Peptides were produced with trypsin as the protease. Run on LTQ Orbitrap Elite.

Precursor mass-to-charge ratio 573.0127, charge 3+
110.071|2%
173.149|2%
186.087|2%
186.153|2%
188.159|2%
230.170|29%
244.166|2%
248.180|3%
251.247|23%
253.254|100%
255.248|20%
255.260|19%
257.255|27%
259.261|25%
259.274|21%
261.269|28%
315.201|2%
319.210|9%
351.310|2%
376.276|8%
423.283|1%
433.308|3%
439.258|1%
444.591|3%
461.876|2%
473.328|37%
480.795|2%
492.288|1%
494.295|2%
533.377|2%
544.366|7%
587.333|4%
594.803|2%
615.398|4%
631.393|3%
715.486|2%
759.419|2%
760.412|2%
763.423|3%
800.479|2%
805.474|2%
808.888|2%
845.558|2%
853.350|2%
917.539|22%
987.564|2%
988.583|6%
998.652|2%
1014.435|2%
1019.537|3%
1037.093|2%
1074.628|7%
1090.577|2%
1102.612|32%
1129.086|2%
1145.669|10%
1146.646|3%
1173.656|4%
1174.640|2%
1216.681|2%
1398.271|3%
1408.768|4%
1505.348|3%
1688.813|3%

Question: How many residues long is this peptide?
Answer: Residues: 10.

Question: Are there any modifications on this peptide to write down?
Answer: Yes. Reportable: a TMT 6/10/11-plex tag on the N-terminus, a TMT 6/10/11-plex tag on K1 and a TMT 6/10/11-plex tag on K10.

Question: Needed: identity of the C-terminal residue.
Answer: K = lysine.

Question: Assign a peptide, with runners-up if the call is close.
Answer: (tmt)-K(tmt)QSDANAAPK(tmt) (0.99)

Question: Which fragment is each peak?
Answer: 473.33 = y2, 1102.61 = b6, 230.17 = tag ion, 917.54 = b4, 1145.67 = a7, 376.28 = y1, 1074.63 = a6, 544.37 = y3, 988.58 = b5, 587.33 = b7++, 1173.66 = b7, 615.40 = y4, 800.48 = y6, 715.49 = b2